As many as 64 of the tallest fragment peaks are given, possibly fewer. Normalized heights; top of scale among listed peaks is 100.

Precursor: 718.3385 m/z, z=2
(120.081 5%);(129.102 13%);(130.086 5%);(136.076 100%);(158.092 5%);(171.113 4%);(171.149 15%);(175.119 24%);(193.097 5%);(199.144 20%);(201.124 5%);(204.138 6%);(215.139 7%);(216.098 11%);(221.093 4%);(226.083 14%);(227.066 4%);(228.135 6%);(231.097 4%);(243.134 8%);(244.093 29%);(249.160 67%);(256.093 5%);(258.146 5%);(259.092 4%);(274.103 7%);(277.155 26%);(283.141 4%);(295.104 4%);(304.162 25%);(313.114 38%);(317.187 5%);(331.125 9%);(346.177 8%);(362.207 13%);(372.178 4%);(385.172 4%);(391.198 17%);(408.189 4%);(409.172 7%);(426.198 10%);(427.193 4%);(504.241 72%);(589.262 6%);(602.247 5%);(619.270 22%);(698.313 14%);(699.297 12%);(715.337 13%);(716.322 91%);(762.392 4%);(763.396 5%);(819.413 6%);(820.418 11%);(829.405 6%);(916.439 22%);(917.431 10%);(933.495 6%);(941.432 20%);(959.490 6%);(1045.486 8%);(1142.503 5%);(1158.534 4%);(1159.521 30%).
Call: YINESIPN(deam)AEER
Match confidence: 0.99
Calculated mass: 1434.6627 Da
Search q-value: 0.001
Measured neutral mass: 1434.662 Da
Peak annotations: 136.076 (Y immonium); 158.092 (y1-NH3); 175.119 (y1); 201.124 (int(SI)); 216.098 (int(NE-CO)); 226.083 (int(NE-H2O)); 228.135 (int(IN)); 231.097 (int(EE-CO)); 244.093 (int(NE)); 249.160 (a2); 259.092 (int(EE)); 277.155 (b2); 304.162 (y2); 313.114 (int(NES-H2O)); 331.125 (int(NES)); 391.198 (b3); 504.241 (y4); 589.262 (b5-H2O); 602.247 (y5-NH3); 619.270 (y5); 698.313 (y6-H2O); 699.297 (y6-NH3); 716.322 (y6); 829.405 (y7); 916.439 (y8); 1045.486 (y9); 1142.503 (y10-NH3); 1159.521 (y10)

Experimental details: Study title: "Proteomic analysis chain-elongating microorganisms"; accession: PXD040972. Digestion was done with trypsin. Data were collected with HCD fragmentation on Q Exactive.